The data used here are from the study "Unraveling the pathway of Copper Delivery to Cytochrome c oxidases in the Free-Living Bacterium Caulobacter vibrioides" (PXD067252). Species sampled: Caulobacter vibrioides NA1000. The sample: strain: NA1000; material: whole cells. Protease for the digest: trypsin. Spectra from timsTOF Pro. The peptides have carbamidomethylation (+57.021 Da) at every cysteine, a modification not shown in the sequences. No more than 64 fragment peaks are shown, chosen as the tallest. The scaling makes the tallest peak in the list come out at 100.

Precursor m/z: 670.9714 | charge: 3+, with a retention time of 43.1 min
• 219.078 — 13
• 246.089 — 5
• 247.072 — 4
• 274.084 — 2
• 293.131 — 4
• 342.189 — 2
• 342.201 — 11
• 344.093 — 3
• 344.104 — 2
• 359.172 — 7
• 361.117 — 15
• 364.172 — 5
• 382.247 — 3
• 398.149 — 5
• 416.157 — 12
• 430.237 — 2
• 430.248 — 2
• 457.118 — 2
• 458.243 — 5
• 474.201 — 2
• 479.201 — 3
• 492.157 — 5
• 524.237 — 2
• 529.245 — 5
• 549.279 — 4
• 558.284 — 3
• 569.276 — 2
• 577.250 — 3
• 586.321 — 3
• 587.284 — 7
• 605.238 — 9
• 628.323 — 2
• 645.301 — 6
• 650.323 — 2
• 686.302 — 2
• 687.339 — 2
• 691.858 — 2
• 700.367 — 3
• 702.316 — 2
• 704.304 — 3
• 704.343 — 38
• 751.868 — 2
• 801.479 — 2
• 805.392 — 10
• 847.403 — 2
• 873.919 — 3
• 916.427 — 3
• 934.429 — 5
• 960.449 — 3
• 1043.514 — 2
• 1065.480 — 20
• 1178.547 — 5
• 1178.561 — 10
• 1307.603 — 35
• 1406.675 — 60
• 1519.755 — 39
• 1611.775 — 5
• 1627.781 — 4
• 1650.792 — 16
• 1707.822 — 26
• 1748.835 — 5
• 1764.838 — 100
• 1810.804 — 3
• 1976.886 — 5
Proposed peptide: DMGGMLVELMETPKDAHH - 0.99
Elemental formula: C84H135N23O28S3
Monoisotopic mass: 2009.9009 Da
Precursor neutral mass: 2009.892 Da
Order not shown by the fragments: D1-M2, P13-K14
Peak labels: 219.08 (a2), 246.09 (int. MGG), 247.07 (b2), 293.13 (y2), 342.20 (int. LVE), 359.17 (int. GGML), 361.12 (b4), 364.17 (y3), 479.20 (y4), 492.16 (b5), 524.24 (y9-H2O^2+), 549.28 (int. PKDAH), 605.24 (b6), 645.30 (y11-H2O^2+), 686.30 (b7-H2O), 704.30 (b7), 704.34 (y6), 751.87 (y13-NH3^2+), 805.39 (y7), 873.92 (y16-H2O^2+), 916.43 (y8-H2O), 934.43 (y8), 1065.48 (y9), 1178.56 (y10), 1307.60 (y11), 1406.68 (y12), 1519.76 (y13), 1650.79 (y14), 1707.82 (y15), 1764.84 (y16)